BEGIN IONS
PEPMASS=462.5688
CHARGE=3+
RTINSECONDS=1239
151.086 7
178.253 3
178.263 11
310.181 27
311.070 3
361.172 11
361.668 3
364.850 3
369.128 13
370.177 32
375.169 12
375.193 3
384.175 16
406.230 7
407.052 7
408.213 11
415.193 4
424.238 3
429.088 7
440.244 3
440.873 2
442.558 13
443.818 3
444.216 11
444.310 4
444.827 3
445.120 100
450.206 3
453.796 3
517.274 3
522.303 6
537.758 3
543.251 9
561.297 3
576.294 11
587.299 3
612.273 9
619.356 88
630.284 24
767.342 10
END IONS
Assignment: REEQSHPARLY (high, 99%)
Modifications: none
Molecular formula: C59H92N20O19
Precursor mass error: -0.1 ppm
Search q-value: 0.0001
Protein match: GATOR1 complex protein NPRL2 (NPRL2, Q8WTW4)
Location: 335-345
Protein's organism: Homo sapiens
Observed mass: 1384.685 Da
Order not shown by the fragments: R1-E3, A8-Y11
Ions assigned:
* 310.18 = y5++
* 375.17 = b6-H2O++
* 384.18 = b6++
* 415.19 = b3
* 450.21 = internal QSHP
* 522.30 = y4
* 537.76 = b9-NH3++
* 543.25 = b4
* 612.27 = b5-H2O
* 619.36 = y5
* 630.28 = b5
* 767.34 = b6

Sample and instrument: The sample material stems from Homo sapiens. The sample: material: brain tumor tissue; clinical group: medulloblastoma; extract: HLA class I immunoprecipitation (W6/32). The peptides went into the measurement without being digested by a protease. The mass spectrometer used was Orbitrap Fusion Lumos, with CID as the fragmentation method.